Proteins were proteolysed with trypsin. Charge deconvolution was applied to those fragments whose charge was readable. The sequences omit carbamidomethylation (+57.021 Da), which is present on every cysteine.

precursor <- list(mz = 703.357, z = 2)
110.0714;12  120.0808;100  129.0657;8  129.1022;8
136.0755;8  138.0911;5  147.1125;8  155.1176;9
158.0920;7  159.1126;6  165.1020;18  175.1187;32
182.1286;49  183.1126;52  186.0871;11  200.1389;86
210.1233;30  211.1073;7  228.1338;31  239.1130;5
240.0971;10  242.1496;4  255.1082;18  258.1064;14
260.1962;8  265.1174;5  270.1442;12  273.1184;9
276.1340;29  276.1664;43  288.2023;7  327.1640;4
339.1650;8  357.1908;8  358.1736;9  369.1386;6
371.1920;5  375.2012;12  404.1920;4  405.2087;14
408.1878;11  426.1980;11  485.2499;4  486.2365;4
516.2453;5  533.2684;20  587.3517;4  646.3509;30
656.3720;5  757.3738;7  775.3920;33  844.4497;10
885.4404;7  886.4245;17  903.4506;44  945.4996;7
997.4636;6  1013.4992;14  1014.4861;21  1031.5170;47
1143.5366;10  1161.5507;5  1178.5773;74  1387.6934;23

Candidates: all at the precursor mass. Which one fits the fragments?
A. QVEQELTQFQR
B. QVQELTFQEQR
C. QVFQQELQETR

Best fit: C
Matched b and y fragment ions: 3 for A, 3 for B and 11 for C.

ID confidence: 99%
Peaks accounted for: Imm-F at 120.0808; a2 at 200.1389; y9 at 1178.5773; y8 at 1031.5170; y7 at 903.4506; y2 at 276.1664; y6 at 775.3920; y1 at 175.1187; b2 at 228.1338; b2-H2O at 210.1233; y5 at 646.3509; internal FQ at 276.1340; y8-NH3 at 1014.4861; y4 at 533.2684; y7-NH3 at 886.4245; y3 at 405.2087; y8-H2O at 1013.4992; internal QE at 258.1064; b3 at 375.2012; internal QE-H2O at 240.0971; b3-NH3 at 358.1736; b3-H2O at 357.1908; b2-NH3 at 211.1073; y7-H2O at 885.4404; y1-NH3 at 158.0920; y4-NH3 at 516.2453; y9-NH3 at 1161.5507; internal QEL at 371.1920; internal LQ at 242.1496; b4-NH3 at 486.2365; b4-H2O at 485.2499; internal FQQ at 404.1920